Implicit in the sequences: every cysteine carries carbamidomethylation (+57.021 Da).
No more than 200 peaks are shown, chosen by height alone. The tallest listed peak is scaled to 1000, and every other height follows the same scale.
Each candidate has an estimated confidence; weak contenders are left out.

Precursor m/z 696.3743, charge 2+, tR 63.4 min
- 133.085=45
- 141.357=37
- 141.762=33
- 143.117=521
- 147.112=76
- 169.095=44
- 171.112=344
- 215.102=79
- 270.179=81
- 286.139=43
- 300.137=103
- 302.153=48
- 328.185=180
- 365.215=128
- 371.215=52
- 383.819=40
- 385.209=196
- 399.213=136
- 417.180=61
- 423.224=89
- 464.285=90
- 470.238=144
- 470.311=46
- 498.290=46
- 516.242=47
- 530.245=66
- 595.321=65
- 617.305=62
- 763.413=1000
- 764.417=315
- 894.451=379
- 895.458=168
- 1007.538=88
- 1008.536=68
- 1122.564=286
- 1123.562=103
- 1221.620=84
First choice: GIVDLMPAMVAFK - firm
Calculated monoisotopic mass: 1390.7353 Da
Error: -0.9 ppm
Explained intensity: 87%
Cleavages seen: 9 of 12
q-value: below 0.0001
Species: Caenorhabditis elegans
Fragment annotation:
y7: 763.413
a2: 143.117
y8: 894.451
b2: 171.112
y7 iso1: 764.417
y10: 1122.564
b4: 385.209
internal IVD: 328.185
y8 iso1: 895.458
internal PAMVA: 470.238
y3: 365.215
internal MPA: 300.137
y10 iso1: 1123.562
y4: 464.285
y9: 1007.538
y11: 1221.620
b3: 270.179
internal VD: 215.102
y1: 147.112
y9 iso1: 1008.536
y5: 595.321
internal PAMVAF: 617.305
internal AMV: 302.153
b5: 498.290
internal PA: 169.095

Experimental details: The sample was obtained from Caenorhabditis elegans. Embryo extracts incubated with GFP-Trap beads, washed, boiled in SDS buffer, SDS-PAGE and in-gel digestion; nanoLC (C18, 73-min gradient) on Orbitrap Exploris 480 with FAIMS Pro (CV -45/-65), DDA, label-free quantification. enzyme=trypsin. Run on Orbitrap Exploris 480, fragmented with HCD.